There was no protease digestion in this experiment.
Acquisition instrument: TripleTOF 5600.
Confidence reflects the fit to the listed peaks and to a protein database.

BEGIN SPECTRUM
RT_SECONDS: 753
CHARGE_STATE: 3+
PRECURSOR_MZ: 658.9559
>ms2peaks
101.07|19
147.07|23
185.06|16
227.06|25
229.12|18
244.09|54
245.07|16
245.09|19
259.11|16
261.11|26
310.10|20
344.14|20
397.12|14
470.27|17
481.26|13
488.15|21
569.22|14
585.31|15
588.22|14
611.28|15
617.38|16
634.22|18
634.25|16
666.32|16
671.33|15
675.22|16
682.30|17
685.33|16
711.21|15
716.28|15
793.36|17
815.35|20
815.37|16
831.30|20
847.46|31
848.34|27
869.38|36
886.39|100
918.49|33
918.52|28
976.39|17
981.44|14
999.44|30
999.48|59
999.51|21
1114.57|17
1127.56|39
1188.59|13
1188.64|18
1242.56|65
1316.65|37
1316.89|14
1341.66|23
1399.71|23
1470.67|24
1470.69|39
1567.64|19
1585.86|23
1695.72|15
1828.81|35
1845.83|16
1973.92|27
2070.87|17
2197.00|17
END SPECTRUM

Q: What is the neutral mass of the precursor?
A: It comes to 1973.846 Da, via (m/z − 1.00728) × 3.

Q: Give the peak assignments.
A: 147.07 y1 +Q, 261.11 y2 +N, 634.22 y5 +EDE, 848.34 y7 +DV, 976.39 y8 +Q, 815.35 b7, 886.39 b8 +A, 999.48 b9 +L, 1127.56 b10 +Q, 1242.56 b11 +D, 1341.66 b12 +V, 671.33 b12^2+, 1470.67 b13 +E, 793.36 b14^2+ +D, 1828.81 b16 +EN, 244.09 y2-NH3, 488.15 y4-NH3, 716.28 y6-NH3, 831.30 y7-NH3, 869.38 b8-NH3, 981.44 b9-H2O, 1567.64 b14-H2O, 227.06 internal ED-H2O, 229.12 internal VE, 245.07 internal ED, 101.07 Q immonium

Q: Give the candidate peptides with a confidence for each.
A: GEEQNKEALQDVEDENQ
Certainty: 99%
Competing matches: none in contention

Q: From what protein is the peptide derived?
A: 14-3-3 protein epsilon (YWHAE, P62258), residues 239 to 255.